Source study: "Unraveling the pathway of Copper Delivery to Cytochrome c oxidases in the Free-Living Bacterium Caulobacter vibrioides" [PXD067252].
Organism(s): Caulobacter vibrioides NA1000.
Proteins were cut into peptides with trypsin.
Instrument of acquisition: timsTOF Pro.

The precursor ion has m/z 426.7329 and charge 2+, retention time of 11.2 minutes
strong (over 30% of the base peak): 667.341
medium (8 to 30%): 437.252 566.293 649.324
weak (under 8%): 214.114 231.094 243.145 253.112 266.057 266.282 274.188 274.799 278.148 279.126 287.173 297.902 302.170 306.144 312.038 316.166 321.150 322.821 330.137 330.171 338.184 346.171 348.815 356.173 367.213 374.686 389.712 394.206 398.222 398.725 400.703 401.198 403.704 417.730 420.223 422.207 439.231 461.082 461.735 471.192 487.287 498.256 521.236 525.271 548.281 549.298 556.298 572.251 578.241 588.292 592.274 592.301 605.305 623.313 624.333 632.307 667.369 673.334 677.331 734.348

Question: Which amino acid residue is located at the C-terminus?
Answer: It is arginine (R).

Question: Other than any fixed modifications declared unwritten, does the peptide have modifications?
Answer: Negative.

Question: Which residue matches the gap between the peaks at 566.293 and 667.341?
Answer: Gap: 101.048 | Match: threonine (T) | Residue mass: 101.048

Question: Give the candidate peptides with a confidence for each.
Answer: GKTEVYR
Posterior probability: 99%

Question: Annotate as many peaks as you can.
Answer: 667.341 = y(5), 437.252 = y(3), 566.293 = y(4), 649.324 = y(5)-H2O, 548.281 = y(4)-H2O, 338.184 = y(2), 420.223 = y(3)-NH3, 417.730 = p-H2O++, 287.173 = b(3), 389.712 = y(6)-NH3++, 498.256 = b(5)-NH3, 398.222 = y(6)++

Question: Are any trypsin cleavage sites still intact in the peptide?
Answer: Number missed: 1, directly after K2.